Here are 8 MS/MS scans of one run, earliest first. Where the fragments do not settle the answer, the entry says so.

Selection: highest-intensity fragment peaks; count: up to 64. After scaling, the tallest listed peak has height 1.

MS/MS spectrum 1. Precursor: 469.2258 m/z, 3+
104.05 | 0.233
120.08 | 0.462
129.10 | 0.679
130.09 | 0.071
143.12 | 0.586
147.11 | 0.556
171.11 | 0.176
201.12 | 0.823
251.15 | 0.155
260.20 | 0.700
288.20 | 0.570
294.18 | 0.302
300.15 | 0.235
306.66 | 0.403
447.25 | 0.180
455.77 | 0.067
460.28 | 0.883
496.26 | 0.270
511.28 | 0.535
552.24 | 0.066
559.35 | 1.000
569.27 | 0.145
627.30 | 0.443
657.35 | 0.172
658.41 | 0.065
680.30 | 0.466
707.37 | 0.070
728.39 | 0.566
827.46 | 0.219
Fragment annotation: {"y1": 147.11, "y2": 294.18, "y4": 496.26, "y5": 627.30, "b2": 251.15, "b5": 552.24, "b6": 680.30, "y1-H2O": 129.10, "y1-NH3": 130.09, "M immonium": 104.05, "F immonium": 120.08}
Potential peptides:
#1 LHEGDQVMAMFK - 0.99
Bonds covered: 7 of 11
Organism: Pseudomonas putida

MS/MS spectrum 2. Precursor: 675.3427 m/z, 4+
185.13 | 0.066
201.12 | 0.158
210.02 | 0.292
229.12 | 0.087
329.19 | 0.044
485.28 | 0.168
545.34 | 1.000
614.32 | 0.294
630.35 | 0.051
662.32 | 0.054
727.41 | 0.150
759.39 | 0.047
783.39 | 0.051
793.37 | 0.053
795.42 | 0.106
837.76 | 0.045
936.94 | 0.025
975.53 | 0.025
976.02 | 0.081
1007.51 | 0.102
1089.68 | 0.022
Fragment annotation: {"y3": 329.19, "y5": 485.28, "y6": 614.32, "y7": 727.41, "b14 2+": 783.39, "b17 2+": 936.94}
Potential peptides:
#1 THEIIASNLDRSPMYSGVIEGVGPR - 0.90
Bonds covered: 6 of 24
Organism: Pseudomonas putida

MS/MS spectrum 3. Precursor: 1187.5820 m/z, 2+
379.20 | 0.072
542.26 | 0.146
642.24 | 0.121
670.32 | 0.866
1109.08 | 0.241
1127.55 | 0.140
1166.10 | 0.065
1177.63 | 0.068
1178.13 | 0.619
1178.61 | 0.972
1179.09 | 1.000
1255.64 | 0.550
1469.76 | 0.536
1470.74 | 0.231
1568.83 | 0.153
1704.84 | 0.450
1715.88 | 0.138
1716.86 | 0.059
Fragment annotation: {"y3": 379.20, "y4": 542.26, "y6": 670.32, "y10": 1127.55, "y11": 1255.64, "y13": 1469.76, "y14": 1568.83, "y15": 1715.88, "b15": 1704.84, "b6-NH3": 642.24}
Potential peptides:
#1 TNAENEFVTIKKDVDGAYMTK - 0.90
Bonds covered: 8 of 20
Organism: Homo sapiens

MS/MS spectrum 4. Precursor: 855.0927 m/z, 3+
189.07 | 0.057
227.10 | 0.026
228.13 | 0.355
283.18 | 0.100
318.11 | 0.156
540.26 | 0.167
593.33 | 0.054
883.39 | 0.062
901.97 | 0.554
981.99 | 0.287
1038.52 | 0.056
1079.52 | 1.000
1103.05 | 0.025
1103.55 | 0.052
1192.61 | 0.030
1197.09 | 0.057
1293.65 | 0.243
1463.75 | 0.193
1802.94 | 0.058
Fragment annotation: {"y8": 883.39, "y10": 1079.52, "y10 2+": 540.26, "y11": 1192.61, "y12": 1293.65, "y14": 1463.75, "y17": 1802.94, "y17 2+": 901.97, "y18 2+": 981.99, "y19 2+": 1038.52, "y20 2+": 1103.05, "y22 2+": 1197.09, "b3": 228.13, "GM internal": 189.07, "PE internal": 227.10, "GME internal": 318.11, "y20 2+ isotope": 1103.55}
Potential peptides:
#1 AVGMELC(+57.02)PELGITIPVGKDSMSMK - 0.45
#2 AVGMELC(+57.02)PELGLTIPVGKDSMSMK - 0.45
Mass alone cannot separate the I and L versions.

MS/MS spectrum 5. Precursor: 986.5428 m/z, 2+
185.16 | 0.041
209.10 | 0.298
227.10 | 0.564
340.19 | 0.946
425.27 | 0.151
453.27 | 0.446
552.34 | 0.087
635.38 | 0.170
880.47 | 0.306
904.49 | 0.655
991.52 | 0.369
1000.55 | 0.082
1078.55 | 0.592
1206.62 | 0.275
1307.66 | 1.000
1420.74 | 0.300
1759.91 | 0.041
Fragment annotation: {"y5": 635.38, "y8": 904.49, "y9": 991.52, "y10": 1078.55, "y11": 1206.62, "y12": 1307.66, "y13": 1420.74, "y16": 1759.91, "y16 2+": 880.47, "b5": 552.34, "a2": 185.16, "PE internal": 227.10, "PEL internal": 340.19, "PELI internal": 453.27}
Potential peptides:
#1 IVPELITQSSPGDLFVTR - 0.90
Bonds covered: 8 of 17
Organism: Pseudomonas putida

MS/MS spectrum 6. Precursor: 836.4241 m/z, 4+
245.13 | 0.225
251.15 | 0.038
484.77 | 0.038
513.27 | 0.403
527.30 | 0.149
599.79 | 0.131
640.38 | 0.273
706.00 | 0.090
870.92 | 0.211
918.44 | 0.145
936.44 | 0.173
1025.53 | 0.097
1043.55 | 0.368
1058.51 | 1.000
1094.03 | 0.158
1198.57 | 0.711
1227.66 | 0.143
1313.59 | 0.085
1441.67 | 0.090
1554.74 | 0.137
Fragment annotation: {"y9": 1198.57, "y9 2+": 599.79, "y10": 1313.59, "y11": 1441.67, "y12": 1554.74, "y14 2+": 870.92, "y15 2+": 936.44, "y17 2+": 1058.51, "y17 3+": 706.00, "y18 2+": 1094.03, "b2": 251.15, "b4": 527.30, "b5": 640.38, "b10": 1043.55, "b12": 1227.66, "b9-H2O 2+": 484.77, "b10-H2O": 1025.53, "b10-H2O 2+": 513.27, "PF internal": 245.13}
Potential peptides:
#1 HLYLLSTGTGLAPFMSVIQDPETYERFEK - 0.90
Bonds covered: 12 of 28
Organism: Pseudomonas putida

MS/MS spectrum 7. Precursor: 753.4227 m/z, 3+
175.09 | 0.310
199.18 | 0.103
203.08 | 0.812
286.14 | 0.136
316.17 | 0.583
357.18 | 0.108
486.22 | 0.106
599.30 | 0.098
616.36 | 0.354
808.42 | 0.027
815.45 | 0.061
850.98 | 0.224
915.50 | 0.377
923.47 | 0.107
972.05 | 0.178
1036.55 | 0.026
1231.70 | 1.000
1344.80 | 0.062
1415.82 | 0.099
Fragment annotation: {"y7": 808.42, "y11": 1231.70, "y11 2+": 616.36, "y12": 1344.80, "y13": 1415.82, "y15 2+": 815.45, "y16 2+": 850.98, "y17 2+": 915.50, "y18 2+": 972.05, "b2": 203.08, "b3": 316.17, "a2": 175.09, "ADV internal": 286.14, "ADVA internal": 357.18}
Potential peptides:
#1 MALLEADVALPVVKDFVNSVK - 0.90
Bonds covered: 9 of 20
Organism: Pseudomonas putida

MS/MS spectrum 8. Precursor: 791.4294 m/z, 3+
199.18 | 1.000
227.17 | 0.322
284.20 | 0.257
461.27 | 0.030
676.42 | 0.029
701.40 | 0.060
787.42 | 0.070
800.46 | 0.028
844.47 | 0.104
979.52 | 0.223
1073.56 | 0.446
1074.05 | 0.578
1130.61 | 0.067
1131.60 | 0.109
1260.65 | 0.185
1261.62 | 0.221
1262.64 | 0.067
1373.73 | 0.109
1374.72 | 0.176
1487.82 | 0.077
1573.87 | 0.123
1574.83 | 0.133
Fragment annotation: {"y4": 461.27, "y10": 1131.60, "y11": 1260.65, "y12": 1373.73, "y14 2+": 787.42, "y18 2+": 979.52, "y20 2+": 1073.56, "b2": 227.17, "b3": 284.20, "a2": 199.18}
Potential peptides:
#1 ILGMGDVLSLIEQAEQTIDKAK - 0.90
Bonds covered: 8 of 21
Organism: Pseudomonas putida

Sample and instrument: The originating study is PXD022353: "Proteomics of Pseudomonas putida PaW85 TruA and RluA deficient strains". Taxon: Pseudomonas putida KT2440. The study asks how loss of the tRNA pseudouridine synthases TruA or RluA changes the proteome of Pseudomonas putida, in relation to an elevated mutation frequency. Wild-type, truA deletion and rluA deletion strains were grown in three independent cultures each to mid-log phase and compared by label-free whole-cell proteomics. Sample conditions: strain: PaW85 (KT2440 isogenic); material: whole cells; genotype: rluA deletion; medium: M9 glucose + casamino acids; time: mid-log phase. Digest: trypsin. Source instrument: LTQ Orbitrap XL.